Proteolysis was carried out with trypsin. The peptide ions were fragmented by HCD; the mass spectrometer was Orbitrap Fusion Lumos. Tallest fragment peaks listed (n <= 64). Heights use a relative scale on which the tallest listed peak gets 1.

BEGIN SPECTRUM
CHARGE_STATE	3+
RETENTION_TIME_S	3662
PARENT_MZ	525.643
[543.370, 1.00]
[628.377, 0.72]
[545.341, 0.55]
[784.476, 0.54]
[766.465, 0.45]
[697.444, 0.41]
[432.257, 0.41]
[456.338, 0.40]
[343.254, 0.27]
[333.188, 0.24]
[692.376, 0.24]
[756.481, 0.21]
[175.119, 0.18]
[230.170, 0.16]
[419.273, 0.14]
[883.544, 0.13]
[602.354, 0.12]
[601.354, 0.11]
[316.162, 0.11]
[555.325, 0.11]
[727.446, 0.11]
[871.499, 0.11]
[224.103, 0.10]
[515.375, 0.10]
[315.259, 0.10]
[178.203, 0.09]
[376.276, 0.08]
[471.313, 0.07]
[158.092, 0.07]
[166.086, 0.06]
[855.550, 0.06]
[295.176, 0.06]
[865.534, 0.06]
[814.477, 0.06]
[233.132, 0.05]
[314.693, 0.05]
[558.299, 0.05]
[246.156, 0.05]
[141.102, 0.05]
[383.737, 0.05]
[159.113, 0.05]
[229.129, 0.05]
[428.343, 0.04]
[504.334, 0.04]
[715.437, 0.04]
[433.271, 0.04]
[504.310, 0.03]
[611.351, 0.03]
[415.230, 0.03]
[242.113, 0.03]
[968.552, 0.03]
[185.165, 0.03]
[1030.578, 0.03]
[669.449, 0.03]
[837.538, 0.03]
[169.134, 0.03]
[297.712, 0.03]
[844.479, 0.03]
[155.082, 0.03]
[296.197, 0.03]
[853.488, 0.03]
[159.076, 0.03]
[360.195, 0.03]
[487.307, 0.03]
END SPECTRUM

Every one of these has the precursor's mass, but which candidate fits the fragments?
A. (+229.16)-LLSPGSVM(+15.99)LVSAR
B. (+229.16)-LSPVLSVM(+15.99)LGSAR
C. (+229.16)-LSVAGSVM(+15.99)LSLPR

Choose A, (+229.16)-LLSPGSVM(+15.99)LVSAR. b and y ions that find a matching peak: 13 for A, 4 for B and 2 for C.

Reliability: confident, 99%
Fragment matches: 155.082 [PG internal] | 158.092 [y(1)-NH3] | 159.076 [SA internal] | 175.119 [y(1)] | 224.103 [SPG-H2O internal] | 229.129 [y(2)-NH3] | 230.170 [whole tag] | 242.113 [SPG internal] | 246.156 [y(2)] | 315.259 [a(1)] | 316.162 [y(3)-NH3] | 333.188 [y(3)] | 343.254 [b(1)] | 360.195 [VM(+15.99)L internal] | 415.230 [y(4)-NH3] | 428.343 [a(2)] | 432.257 [y(4)] | 456.338 [b(2)] | 504.310 [precursor-CH4SO^3] | 515.375 [a(3)] | 543.370 [b(3)] | 545.341 [y(5)] | 628.377 [y(6)-CH4SO] | 669.449 [a(5)] | 692.376 [y(6)] | 697.444 [b(5)] | 727.446 [y(7)-CH4SO] | 756.481 [a(6)] | 766.465 [b(6)-H2O] | 784.476 [b(6)] | 814.477 [y(8)-CH4SO] | 855.550 [a(7)] | 865.534 [b(7)-H2O] | 871.499 [y(9)-CH4SO] | 883.544 [b(7)] | 968.552 [y(10)-CH4SO] | 1030.578 [b(8)]